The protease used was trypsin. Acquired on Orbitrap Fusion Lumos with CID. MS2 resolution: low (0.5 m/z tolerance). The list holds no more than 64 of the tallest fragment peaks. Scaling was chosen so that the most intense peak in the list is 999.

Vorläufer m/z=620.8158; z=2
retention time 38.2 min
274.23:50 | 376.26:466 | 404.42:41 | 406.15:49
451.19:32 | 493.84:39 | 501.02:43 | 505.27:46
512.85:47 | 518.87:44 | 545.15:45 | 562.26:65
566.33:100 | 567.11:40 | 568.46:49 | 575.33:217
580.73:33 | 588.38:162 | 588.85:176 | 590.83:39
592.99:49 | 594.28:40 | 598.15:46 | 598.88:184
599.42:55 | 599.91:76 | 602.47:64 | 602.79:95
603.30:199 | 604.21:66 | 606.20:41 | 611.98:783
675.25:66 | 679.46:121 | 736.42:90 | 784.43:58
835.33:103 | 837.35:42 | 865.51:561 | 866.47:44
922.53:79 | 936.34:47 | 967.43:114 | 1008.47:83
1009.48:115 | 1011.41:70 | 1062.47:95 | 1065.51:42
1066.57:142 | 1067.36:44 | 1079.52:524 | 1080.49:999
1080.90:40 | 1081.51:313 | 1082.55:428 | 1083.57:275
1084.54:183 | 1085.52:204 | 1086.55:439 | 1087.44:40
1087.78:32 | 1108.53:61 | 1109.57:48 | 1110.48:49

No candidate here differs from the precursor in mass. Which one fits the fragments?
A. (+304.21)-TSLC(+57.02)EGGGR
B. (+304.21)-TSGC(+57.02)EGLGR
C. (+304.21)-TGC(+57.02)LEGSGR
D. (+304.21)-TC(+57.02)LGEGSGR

(+304.21)-TC(+57.02)LGEGSGR, listed as D. Count the b and y ions that match: 5 for A, 4 for B, 9 for C and 13 for D.

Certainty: confident, 99%
Marked peaks: y_4+ at 376.26, y_5+ at 505.27, y_6+ at 562.26, b_2+ at 566.33, precursor-H2O++ at 611.98, b_3+ at 679.46, b_4+ at 736.42, y_8+ at 835.33, b_5+ at 865.51, b_5+ isotope at 866.47, b_6+ at 922.53, b_7+ at 1009.48, b_8+ at 1066.57